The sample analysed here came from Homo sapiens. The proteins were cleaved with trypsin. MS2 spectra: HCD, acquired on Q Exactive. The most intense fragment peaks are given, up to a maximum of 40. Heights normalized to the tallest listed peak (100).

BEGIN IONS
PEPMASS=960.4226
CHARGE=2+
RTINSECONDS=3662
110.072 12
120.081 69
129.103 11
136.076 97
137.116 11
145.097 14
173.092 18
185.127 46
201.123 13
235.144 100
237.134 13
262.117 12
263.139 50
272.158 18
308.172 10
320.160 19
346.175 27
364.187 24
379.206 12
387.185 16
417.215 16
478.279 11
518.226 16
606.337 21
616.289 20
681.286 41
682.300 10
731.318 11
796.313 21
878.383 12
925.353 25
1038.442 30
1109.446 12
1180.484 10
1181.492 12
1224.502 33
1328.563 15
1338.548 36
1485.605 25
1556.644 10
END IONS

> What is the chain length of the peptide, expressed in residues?
16 residues.

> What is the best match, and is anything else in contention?
YVTAFNGELEDYMSDR[Label:13C(6)15N(4)] [very high]

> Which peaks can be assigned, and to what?
120.081 [F immonium], 136.076 [Y immonium], 145.097 [internal-TA-28], 173.092 [internal-TA], 185.127 [y1], 201.123 [internal-VT], 235.144 [a2], 262.117 [internal-FN], 263.139 [b2], 272.158 [internal-VTA], 320.160 [internal-TAF], 346.175 [b3-18], 364.187 [b3], 387.185 [y3], 417.215 [b4-18], 518.226 [y4], 681.286 [y5], 796.313 [y6], 925.353 [y7], 1038.442 [y8], 1224.502 [y10], 1338.548 [y11], 1485.605 [y12], 1556.644 [y13]

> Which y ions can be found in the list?
y1, y3, y4, y5, y6, y7, y8, y10, y11, y12 and y13.

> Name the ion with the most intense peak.
The ion a2 accounts for m/z 235.144: the first 2 residues (YV), charge 1+, minus CO.